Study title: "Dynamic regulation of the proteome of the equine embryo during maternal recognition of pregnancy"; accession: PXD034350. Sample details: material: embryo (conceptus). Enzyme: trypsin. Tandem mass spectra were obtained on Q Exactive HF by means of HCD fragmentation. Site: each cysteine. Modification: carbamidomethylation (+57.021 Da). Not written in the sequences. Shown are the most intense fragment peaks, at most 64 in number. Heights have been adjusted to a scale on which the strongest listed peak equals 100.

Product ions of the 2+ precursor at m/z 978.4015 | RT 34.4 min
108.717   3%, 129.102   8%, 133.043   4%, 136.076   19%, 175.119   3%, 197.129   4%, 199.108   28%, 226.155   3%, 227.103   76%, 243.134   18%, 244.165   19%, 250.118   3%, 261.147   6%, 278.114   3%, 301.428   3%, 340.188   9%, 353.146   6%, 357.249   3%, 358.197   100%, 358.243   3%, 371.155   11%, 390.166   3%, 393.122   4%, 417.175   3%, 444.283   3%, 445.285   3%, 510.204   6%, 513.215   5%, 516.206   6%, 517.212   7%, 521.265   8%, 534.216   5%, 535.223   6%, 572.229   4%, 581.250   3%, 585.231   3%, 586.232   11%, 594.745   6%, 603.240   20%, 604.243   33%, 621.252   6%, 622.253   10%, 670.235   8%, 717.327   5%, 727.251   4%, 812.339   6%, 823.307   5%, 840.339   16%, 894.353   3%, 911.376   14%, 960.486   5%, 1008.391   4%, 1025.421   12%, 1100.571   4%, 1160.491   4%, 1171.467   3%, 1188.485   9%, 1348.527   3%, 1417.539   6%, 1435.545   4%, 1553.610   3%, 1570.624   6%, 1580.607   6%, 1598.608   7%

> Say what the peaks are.
133.043 imm(C(cam))
136.076 imm(Y)
199.108 int(PE-28)
227.103 int(PE)
243.134 y2-18
250.118 int(NY-28)
261.147 y2
278.114 int(NY)
340.188 y3-18
358.197 y3
390.166 int(YPE)
510.204 b5
513.215 b10^2
521.265 y4
586.232 b11-17^2
594.745 b11^2
670.235 b6
727.251 b7
823.307 b8-17
840.339 b8
894.353 b9-17
911.376 b9
1008.391 b10-17
1025.421 b10
1160.491 a11
1171.467 b11-17
1188.485 b11
1348.527 b12
1417.539 b13-18
1435.545 b13
1580.607 b14-18
1598.608 b14

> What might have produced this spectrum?
* NSGNHCGIANYCSYPEI 99%

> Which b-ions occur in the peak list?
b5, b6, b7, b8, b9, b10, b11, b12, b13 and b14.

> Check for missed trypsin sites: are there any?
Missed cleavages: none.

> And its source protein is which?
Cathepsin S (CTSS, F6VUW2), residues 316 to 332; the same sequence is also encoded elsewhere (other genes: 1).

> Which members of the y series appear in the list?
y2, y3 and y4.